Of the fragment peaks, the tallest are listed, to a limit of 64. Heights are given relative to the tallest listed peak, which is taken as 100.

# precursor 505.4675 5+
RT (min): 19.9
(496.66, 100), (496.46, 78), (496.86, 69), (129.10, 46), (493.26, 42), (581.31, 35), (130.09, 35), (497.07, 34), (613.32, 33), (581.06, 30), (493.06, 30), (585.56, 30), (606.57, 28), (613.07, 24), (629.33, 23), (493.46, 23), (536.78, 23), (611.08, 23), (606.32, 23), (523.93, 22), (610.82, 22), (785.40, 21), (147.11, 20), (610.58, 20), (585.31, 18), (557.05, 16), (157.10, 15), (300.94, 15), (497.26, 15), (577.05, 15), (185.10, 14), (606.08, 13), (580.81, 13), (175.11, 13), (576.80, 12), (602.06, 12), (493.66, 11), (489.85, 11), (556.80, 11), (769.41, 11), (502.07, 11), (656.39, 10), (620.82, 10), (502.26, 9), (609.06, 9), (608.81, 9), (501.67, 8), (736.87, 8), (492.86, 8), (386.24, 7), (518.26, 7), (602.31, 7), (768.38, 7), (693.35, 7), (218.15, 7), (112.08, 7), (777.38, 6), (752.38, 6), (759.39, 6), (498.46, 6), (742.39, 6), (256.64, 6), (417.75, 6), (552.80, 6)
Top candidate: unknown

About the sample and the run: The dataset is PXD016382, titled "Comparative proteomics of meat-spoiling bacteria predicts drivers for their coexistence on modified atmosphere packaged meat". Sample details: material: bacterial cells; medium: meat simulation medium; time: exponential growth phase. Enzymatic digestion was performed using trypsin. Spectra from Q Exactive HF-X, fragmentation method HCD.